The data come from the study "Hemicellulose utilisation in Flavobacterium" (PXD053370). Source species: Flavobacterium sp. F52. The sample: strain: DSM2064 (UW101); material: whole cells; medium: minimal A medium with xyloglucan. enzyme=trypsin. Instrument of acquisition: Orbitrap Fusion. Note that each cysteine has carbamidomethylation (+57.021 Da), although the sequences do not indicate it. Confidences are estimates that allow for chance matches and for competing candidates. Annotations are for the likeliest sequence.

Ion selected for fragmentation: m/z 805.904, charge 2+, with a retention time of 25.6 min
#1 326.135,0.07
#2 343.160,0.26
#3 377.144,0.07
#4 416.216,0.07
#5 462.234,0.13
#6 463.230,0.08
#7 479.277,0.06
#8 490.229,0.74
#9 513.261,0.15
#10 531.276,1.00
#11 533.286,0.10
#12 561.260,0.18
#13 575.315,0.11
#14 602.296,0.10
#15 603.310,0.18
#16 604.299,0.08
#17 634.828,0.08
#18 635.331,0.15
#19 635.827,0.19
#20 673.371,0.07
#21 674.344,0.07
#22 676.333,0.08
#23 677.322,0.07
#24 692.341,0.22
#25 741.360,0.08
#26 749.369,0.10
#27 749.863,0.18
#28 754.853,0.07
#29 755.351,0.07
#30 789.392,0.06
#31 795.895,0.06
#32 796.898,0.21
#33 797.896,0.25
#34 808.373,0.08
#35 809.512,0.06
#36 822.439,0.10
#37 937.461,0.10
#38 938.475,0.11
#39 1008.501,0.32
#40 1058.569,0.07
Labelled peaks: 326.135: b(3)-NH3; 343.160: b(3); 377.144: NDF internal; 416.216: y(4)-H2O; 462.234: a(4); 490.229: b(4); 513.261: y(5)-H2O; 531.276: y(5); 575.315: a(5); 603.310: b(5); 634.828: y(11)++; 674.344: b(6); 676.333: y(6)-H2O; 677.322: y(6)-NH3; 692.341: y(12)++; 749.369: y(13)++; 796.898: precursor-H2O++; 822.439: y(7); 937.461: y(8); 1008.501: y(9)
Sequences that fit:
* LNDFIADKYPGTEK, probability 0.99
Modified residues: none
Molecular formula: C73H111N17O24
Bonds covered: 8 of 13
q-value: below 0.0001
Source protein: Cytochrome c-type biogenesis protein CcsB (SAMN02927916_1943, A0ABY0LMU4)
Location: 359-372